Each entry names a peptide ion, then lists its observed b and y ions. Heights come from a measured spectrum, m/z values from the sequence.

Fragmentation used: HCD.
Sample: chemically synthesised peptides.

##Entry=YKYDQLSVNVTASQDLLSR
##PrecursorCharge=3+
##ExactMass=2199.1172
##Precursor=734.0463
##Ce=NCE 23
m/z;intensità;assegnazione
175.119;5.6;y1+
262.151;26.3;y2+
292.166;13.7;b2+
366.206;2.3;y6++
375.235;19.7;y3+
406.203;1.7;b6++
409.722;15.1;y7++
445.241;9.0;y8++
449.719;2.5;b7++
455.229;2.4;b3+
488.319;15.6;y4+
495.764;29.1;y9++
499.253;2.3;b8++
545.299;7.0;y10++
556.275;28.9;b9++
570.256;4.0;b4+
602.320;7.6;y11++
603.346;37.9;y5+
605.809;39.8;b10++
651.854;5.0;y12++
656.333;32.3;b11++
691.851;10.0;b12++
698.314;7.3;b5+
731.405;37.5;y6+
735.367;58.5;b13++
799.396;4.7;b14++
811.398;18.8;b6+
818.437;100.0;y7+
856.910;8.6;b15++
873.455;3.2;y16++
889.474;82.6;y8+
898.430;11.0;b7+
913.452;4.1;b16++
954.987;2.8;y17++
969.994;3.7;b17++
990.521;89.8;y9+
997.499;19.2;b8+
1089.590;10.2;y10+
1111.542;23.7;b9+
1203.633;9.0;y11+
1210.610;20.0;b10+
1311.658;5.9;b11+
1382.695;2.8;b12+

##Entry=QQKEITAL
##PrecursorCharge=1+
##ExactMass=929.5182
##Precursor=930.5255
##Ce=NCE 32
m/z;intensità;assegnazione
257.124;52.0;b2+
514.262;100.0;b4+
627.346;62.0;b5+
674.408;39.8;y6+

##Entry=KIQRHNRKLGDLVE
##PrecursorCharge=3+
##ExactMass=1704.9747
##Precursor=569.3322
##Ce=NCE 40
m/z;intensità;assegnazione
148.060;23.6;y1+
242.186;1.2;b2+
247.129;5.0;y2+
467.278;2.0;b7++
526.346;1.4;b4+
531.326;1.3;b8++
616.378;2.1;b10++
673.892;100.0;b11++
730.434;16.5;b12++
732.905;0.9;y12++
779.968;2.6;b13++
933.549;0.7;b7+

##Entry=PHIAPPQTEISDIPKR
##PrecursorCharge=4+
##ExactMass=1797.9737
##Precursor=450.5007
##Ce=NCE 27
m/z;intensità;assegnazione
175.119;9.9;y1+
200.637;7.5;y3++
210.124;6.0;b4++
235.119;39.7;b2+
257.179;12.2;y4++
258.650;38.7;b5++
303.214;2.2;y2+
307.176;19.8;b6++
348.203;12.4;b3+
353.533;3.2;y9+++
358.208;13.0;y6++
371.206;9.9;b7++
400.267;54.3;y3+
414.751;44.3;y7++
419.240;100.0;b4+
421.730;8.5;b8++
428.570;7.0;y11+++
460.921;19.2;y12+++
479.272;20.2;y8++
484.600;3.3;y13+++
486.251;1.5;b9++
513.351;27.1;y4+
516.293;80.2;b5+
529.796;80.9;y9++
586.309;5.1;b11++
593.825;8.3;y10++
613.346;6.3;b6+
628.378;15.0;y5+
642.351;19.0;y11++
715.410;52.6;y6+
726.396;1.9;y13++
741.404;7.5;b7+
828.494;25.0;y7+
957.536;3.4;y8+
1058.584;3.5;y9+

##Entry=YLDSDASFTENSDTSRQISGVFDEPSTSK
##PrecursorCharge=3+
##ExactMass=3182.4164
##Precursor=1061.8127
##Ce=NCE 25
m/z;intensità;assegnazione
234.145;9.9;y2+
277.155;71.5;b2+
335.193;13.1;y3+
392.182;54.1;b3+
479.214;13.5;b4+
519.277;100.0;y5+
594.241;21.6;b5+
648.320;46.2;y6+
665.278;8.8;b6+
752.310;10.8;b7+
763.347;15.0;y7+
869.934;22.0;y16++
910.415;26.6;y8+
970.963;13.4;y18++
1009.484;9.7;y9+
1027.985;26.7;y19++
1066.505;19.3;y10+
1092.506;16.2;y20++
1143.030;61.9;y21++
1153.537;32.0;y11+
1216.564;31.3;y22++
1260.080;55.7;y23++
1295.599;50.3;y24++
1353.112;21.5;y25++
1396.628;21.4;y26++
1454.142;26.6;y27++

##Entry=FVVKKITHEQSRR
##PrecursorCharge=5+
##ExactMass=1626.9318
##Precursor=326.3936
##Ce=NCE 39
m/z;intensità;assegnazione
166.114;0.7;y2++
175.119;100.0;y1+
209.630;2.2;y3++
247.144;3.8;b2+
271.476;11.9;y6+++
273.659;12.2;y4++
305.158;1.4;y7+++
331.220;2.3;y2+
338.180;20.7;y5++
385.551;1.3;y9+++
406.710;41.9;y6++
418.252;4.9;y3+
428.249;1.2;y10+++
457.234;63.7;y7++
513.776;48.7;y8++
546.311;10.5;y4+
577.823;34.3;y9++
641.871;2.6;y10++
675.353;9.1;y5+
812.412;3.5;y6+
913.460;3.1;y7+

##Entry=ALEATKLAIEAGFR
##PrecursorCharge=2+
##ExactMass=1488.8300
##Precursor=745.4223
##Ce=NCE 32
m/z;intensità;assegnazione
175.119;7.5;y1+
185.128;45.6;b2+
314.171;36.9;b3+
322.187;1.6;y2+
379.209;6.6;y3+
385.208;15.8;b4+
450.246;25.0;y4+
486.256;13.1;b5+
502.798;9.4;y9++
553.322;7.7;y10++
579.289;23.7;y5+
588.840;14.1;y11++
614.351;6.8;b6+
653.362;22.2;y12++
658.366;0.8;b13++
692.373;35.1;y6+
709.904;9.5;y13++
727.435;21.8;b7+
763.410;90.3;y7+
798.472;8.0;b8+
876.494;100.0;y8+
911.556;3.0;b9+
1004.589;42.5;y9+
1040.599;1.9;b10+
1105.636;35.1;y10+
1111.636;0.6;b11+
1176.674;21.4;y11+
1305.716;15.7;y12+
1315.726;0.7;b13+

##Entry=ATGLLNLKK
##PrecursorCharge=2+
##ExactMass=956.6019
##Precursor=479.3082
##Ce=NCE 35
m/z;intensità;assegnazione
147.113;100.0;y1+
173.092;41.6;b2+
230.114;7.1;b3+
275.208;22.9;y2+
343.198;8.9;b4+
364.755;5.6;y6++
388.292;13.3;y3+
393.266;20.6;y7++
443.790;41.1;y8++
502.335;21.9;y4+
615.419;44.4;y5+
728.503;9.8;y6+
785.524;67.5;y7+
886.572;6.3;y8+

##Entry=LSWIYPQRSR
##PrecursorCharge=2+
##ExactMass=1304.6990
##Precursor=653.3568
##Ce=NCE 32
m/z;intensità;assegnazione
175.119;34.1;y1+
201.123;11.7;b2+
262.151;10.8;y2+
322.185;24.5;y5++
387.203;67.6;b3+
403.717;34.7;y6++
418.252;4.0;y3+
460.259;20.7;y7++
500.287;24.4;b4+
546.311;3.5;y4+
553.299;71.1;y8++
566.301;2.5;b9++
596.815;61.6;y9++
643.363;100.0;y5+
663.350;6.1;b5+
806.427;67.7;y6+
919.511;22.5;y7+
1044.562;7.3;b8+
1105.590;4.6;y8+
1131.595;13.7;b9+
1192.622;4.0;y9+

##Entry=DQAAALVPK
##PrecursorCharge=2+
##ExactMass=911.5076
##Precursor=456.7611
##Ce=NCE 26
m/z;intensità;assegnazione
147.113;5.0;y1+
244.093;75.4;b2+
244.166;100.0;y2+
299.700;0.4;y6++
315.130;24.7;b3+
343.234;15.3;y3+
386.167;6.0;b4+
399.248;2.0;y8++
456.318;9.7;y4+
457.204;5.9;b5+
527.355;22.1;y5+
570.288;9.3;b6+
598.392;43.5;y6+
669.357;5.2;b7+
669.429;79.2;y7+

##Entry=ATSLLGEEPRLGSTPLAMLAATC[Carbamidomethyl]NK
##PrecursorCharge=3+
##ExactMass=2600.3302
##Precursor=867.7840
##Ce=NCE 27
m/z;intensità;assegnazione
147.113;3.0;y1+
173.092;5.6;b2+
260.124;4.1;b3+
261.156;4.3;y2+
373.208;21.5;b4+
421.186;5.8;y3+
486.292;11.0;b5+
522.234;13.6;y4+
543.314;2.6;b6+
593.271;14.1;y5+
595.307;12.3;y11++
664.308;24.3;y6+
755.399;3.5;b15++
774.400;3.1;y15++
777.392;15.9;y7+
847.460;10.3;b17++
900.977;21.8;y17++
908.433;14.5;y8+
912.980;3.9;b18++
965.498;7.8;y18++
979.470;11.9;y9+
1030.019;18.8;y19++
1058.530;100.0;y20++
1115.072;36.4;y21++
1171.614;8.4;y22++
1189.607;11.5;y11+
1215.130;7.8;y23++
1412.738;5.6;b14+

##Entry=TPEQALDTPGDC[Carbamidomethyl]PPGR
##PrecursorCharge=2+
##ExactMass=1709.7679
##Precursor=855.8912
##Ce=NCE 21
m/z;intensità;assegnazione
199.108;0.2;b2+
232.140;0.2;y2+
328.150;0.6;b3+
329.193;0.5;y3+
426.246;2.5;y4+
456.209;1.2;b4+
527.246;2.2;b5+
586.277;2.5;y5+
628.290;0.2;y12++
640.330;2.0;b6+
692.320;0.3;y13++
701.304;0.2;y6+
755.357;3.1;b7+
756.841;0.9;y14++
758.325;0.3;y7+
805.367;1.1;y15++
855.378;14.5;y8+
856.405;100.0;b8+
956.425;3.5;y9+
1071.452;3.3;y10+
1125.506;1.4;b11+
1184.536;2.3;y11+
1255.574;1.4;y12+
1285.536;1.2;b12+
1382.589;0.1;b13+

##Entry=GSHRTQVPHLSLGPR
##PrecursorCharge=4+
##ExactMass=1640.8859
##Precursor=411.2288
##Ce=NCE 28
m/z;intensità;assegnazione
145.061;3.7;b2+
175.119;5.9;y1+
219.614;2.0;b4++
265.158;3.7;y5++
272.172;4.6;y2+
282.120;1.9;b3+
321.700;5.6;y6++
329.193;31.5;y3+
334.167;28.3;b6++
334.174;28.3;b9+++
371.869;9.7;b10+++
383.701;16.4;b7++
390.230;2.3;y7++
400.879;24.7;b11+++
432.228;22.4;b8++
438.756;8.3;y8++
442.277;45.6;y4+
454.265;12.5;y12+++
457.581;2.4;b13+++
499.951;37.4;y13+++
500.757;67.9;b9++
528.962;3.9;y14+++
529.309;100.0;y5+
557.299;3.7;b10++
600.815;2.6;b11++
642.393;17.8;y6+
766.395;20.3;b7+
876.505;2.2;y8+

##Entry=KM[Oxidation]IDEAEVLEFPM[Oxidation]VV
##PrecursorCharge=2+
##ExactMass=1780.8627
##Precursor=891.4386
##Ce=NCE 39
m/z;intensità;assegnazione
118.086;3.0;y1+
217.155;13.5;y2+
276.138;7.4;b2+
364.190;24.5;y3+
389.222;8.4;b3+
417.189;4.9;b7++
461.243;100.0;y4+
466.723;6.0;b8++
504.249;10.9;b4+
523.265;3.9;b9++
587.787;1.8;b10++
608.311;7.7;y5+
633.291;8.2;b5+
704.328;10.5;b6+
833.371;37.6;b7+
850.438;4.0;y7+
932.439;41.2;b8+
1045.523;9.5;b9+
1174.566;12.8;b10+
1321.634;2.5;b11+